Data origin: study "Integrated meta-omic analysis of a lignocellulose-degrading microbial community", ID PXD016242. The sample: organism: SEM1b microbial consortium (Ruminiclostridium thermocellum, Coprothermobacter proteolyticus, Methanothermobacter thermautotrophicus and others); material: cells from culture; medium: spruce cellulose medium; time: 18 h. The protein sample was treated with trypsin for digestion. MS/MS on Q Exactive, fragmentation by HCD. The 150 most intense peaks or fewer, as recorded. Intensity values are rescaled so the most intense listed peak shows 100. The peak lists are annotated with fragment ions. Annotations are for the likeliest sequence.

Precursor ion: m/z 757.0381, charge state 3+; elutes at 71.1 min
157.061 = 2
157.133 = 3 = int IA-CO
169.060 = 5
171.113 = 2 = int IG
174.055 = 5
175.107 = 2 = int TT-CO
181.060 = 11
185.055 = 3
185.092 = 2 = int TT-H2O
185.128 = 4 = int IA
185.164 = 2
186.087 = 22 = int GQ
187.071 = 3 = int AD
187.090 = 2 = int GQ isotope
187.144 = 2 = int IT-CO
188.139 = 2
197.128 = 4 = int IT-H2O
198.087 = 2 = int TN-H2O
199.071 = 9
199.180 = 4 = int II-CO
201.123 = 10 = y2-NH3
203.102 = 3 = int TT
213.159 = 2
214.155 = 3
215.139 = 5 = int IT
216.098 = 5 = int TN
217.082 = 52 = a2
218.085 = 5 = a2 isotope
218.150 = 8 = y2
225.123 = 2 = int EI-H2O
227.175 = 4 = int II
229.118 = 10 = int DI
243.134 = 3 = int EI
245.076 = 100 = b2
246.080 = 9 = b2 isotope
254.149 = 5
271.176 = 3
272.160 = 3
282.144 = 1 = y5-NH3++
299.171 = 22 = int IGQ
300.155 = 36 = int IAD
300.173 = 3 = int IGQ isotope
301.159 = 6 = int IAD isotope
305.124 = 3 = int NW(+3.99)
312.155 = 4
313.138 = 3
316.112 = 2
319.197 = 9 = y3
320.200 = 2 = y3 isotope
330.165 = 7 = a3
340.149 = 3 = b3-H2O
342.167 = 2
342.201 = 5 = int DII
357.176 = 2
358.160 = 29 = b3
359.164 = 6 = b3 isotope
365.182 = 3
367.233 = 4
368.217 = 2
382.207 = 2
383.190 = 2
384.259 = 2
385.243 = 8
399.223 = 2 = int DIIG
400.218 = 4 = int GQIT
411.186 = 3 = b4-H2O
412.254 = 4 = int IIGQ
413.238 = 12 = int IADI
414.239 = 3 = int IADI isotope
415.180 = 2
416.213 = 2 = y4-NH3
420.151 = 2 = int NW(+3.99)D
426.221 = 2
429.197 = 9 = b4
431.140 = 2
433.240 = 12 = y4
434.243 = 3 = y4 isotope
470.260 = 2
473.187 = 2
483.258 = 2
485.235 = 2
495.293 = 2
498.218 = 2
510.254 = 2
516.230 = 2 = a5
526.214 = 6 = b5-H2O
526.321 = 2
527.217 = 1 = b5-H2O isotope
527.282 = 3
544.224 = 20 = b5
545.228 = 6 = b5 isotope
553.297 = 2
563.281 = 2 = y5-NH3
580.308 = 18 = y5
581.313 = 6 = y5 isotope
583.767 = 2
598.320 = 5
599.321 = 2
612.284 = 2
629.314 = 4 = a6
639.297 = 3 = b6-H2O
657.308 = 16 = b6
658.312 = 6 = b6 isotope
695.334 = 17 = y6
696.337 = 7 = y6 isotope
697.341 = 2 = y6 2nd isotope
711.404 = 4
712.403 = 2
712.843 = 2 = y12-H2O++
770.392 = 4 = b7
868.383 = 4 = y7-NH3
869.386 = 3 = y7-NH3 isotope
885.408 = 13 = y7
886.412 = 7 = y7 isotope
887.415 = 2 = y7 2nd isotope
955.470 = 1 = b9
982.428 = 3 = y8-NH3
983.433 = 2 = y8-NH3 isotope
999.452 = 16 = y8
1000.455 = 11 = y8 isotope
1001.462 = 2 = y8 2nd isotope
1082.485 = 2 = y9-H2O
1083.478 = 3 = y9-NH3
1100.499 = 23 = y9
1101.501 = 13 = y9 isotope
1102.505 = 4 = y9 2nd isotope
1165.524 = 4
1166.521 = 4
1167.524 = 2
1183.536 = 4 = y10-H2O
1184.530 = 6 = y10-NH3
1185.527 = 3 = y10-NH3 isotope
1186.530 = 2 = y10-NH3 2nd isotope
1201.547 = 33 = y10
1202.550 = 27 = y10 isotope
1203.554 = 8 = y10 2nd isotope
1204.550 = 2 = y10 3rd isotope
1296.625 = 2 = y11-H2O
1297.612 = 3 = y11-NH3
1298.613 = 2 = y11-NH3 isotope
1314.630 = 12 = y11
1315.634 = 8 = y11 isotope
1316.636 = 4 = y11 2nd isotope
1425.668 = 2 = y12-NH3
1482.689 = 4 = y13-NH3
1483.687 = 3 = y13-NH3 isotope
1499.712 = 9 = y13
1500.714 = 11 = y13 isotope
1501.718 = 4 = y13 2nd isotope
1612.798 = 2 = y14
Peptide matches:
* DEIADIIGQITTNW(+3.99)DFNTAK | 90%
Modified residues: oxidation to kynurenine on W14
Elemental formula: C99H153N25O36
Calculated monoisotopic mass: 2268.0910 Da
Precursor error: +0.6 ppm
Intensity explained: 85%
Cleavages seen: 16 of 19
Protein match: Periplasmic sugar-binding protein (rbsB, B5Y8T2)
Position in protein: 211-230
Organism: Coprothermobacter proteolyticus